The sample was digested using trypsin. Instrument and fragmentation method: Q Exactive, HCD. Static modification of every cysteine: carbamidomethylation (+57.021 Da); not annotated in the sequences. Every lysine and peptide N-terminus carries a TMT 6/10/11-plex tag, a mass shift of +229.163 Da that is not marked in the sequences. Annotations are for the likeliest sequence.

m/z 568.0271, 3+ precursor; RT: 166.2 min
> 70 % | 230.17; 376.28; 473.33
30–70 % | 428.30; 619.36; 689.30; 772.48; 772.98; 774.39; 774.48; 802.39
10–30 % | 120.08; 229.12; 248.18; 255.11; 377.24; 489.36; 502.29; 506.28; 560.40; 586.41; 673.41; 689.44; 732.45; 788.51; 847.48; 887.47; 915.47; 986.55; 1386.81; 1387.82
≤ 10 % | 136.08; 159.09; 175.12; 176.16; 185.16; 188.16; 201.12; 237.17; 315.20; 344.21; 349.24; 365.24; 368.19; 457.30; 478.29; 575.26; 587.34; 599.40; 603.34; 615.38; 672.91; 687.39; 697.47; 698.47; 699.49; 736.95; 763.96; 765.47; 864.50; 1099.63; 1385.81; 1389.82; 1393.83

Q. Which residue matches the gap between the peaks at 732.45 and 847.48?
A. A residue mass of 115.03, that of aspartate (D), matches the observed gap of 115.03.

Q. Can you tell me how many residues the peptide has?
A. It has 10 residues.

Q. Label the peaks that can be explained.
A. 376.28 y1 +K, 473.33 y2 +P, 237.17 y2^2, 586.41 y3 +L, 699.49 y4 +I, 428.30 y5^2 +R, 377.24 b1 +F, 506.28 b2 +E, 619.36 b3 +L, 732.45 b4 +L, 847.48 b5 +D, 502.29 b6^2 +R, 615.38 b8^2 +IL, 986.55 b6-17, 1099.63 b7-17, 349.24 a1, 478.29 a2, 120.08 imm. F, 230.17 cleaved tag

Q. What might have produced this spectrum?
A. FELLDRILPK - 0.99

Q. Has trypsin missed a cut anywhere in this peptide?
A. 1, after R6.

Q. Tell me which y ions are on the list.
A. y1, y2, y3, y4 and y5.

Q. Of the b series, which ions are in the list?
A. b1, b2, b3, b4, b5, b6 and b8.